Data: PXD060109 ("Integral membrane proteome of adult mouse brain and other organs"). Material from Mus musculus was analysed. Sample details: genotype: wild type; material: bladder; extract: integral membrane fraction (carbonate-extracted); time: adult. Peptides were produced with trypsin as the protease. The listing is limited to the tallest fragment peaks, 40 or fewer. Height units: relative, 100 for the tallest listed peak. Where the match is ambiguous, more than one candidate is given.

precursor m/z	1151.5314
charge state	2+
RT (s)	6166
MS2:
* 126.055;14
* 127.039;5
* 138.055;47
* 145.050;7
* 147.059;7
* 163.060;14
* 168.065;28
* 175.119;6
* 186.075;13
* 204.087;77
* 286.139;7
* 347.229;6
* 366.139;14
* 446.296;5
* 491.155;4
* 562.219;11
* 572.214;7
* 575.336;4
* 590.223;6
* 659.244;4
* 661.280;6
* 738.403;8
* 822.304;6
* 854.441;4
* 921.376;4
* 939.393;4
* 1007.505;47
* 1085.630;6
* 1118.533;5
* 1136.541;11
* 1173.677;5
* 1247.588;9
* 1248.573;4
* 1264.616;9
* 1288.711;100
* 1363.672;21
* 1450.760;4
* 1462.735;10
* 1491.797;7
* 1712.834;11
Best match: DGSC(pam)GVSYVVQEPGDYEVSIK (prob. 70%)
Neutral mass: 2301.048 Da
Peak annotations: y3 347.229, y4 446.296, y5 575.336, y6 738.403, y9 1007.505, y10 1136.541, y12 1363.672, y13 1462.735, y15 1712.834, b5 491.155, b6 590.223, b9 939.393, y10-18 1118.533, y11-17 1247.588, b6-18 572.214, b7-18 659.244, b8-18 822.304, b9-18 921.376, int. PGDYEV 661.280